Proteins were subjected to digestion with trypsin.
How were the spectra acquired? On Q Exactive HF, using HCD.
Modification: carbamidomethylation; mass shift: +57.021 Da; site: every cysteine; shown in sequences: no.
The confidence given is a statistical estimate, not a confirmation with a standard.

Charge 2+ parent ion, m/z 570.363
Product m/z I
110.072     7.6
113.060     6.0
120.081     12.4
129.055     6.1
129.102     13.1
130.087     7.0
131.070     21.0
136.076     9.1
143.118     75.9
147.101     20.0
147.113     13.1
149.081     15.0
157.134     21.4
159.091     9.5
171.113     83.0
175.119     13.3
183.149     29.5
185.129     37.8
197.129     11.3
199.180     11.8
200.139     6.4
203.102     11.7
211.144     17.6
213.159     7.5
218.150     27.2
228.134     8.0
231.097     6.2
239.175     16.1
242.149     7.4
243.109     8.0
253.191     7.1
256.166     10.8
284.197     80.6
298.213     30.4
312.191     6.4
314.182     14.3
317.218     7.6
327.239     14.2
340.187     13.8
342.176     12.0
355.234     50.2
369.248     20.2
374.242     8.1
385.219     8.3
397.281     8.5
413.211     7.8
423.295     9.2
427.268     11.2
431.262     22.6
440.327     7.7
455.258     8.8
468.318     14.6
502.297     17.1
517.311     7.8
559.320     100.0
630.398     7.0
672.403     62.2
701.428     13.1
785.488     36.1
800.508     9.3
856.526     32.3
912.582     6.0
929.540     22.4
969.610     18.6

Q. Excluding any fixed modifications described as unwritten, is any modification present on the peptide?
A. No reportable modification.

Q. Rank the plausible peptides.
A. {"AVLALLGAGGVAK": "99%"}

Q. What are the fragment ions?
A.
129.10: y1-H2O
130.09: y1-NH3
143.12: a2
147.11: y1
157.13: int. LA-CO
171.11: b2
185.13: int. LA
200.14: y2-H2O
213.16: int. VL
218.15: y2
228.13: int. GVA
242.15: int. LGA
243.11: int. GAGG
284.20: b3
298.21: int. LAL
317.22: y3
327.24: a4
355.23: b4
374.24: y4
397.28: int. VLAL
431.26: y5
468.32: b5
502.30: y6
559.32: y7
672.40: y8
785.49: y9
856.53: y10
969.61: y11

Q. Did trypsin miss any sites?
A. Count: 0.

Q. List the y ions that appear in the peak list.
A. y1, y2, y3, y4, y5, y6, y7, y8, y9, y10 and y11.

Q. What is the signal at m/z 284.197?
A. m/z: 284.197 | Ion: b3 | Description: the first 3 residues (AVL), charge 1+

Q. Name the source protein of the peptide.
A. Uncharacterized protein (CHLRE_18g750047v5, A0A2K3CNK7), residues 3942 to 3954 (shared; other genes: 3).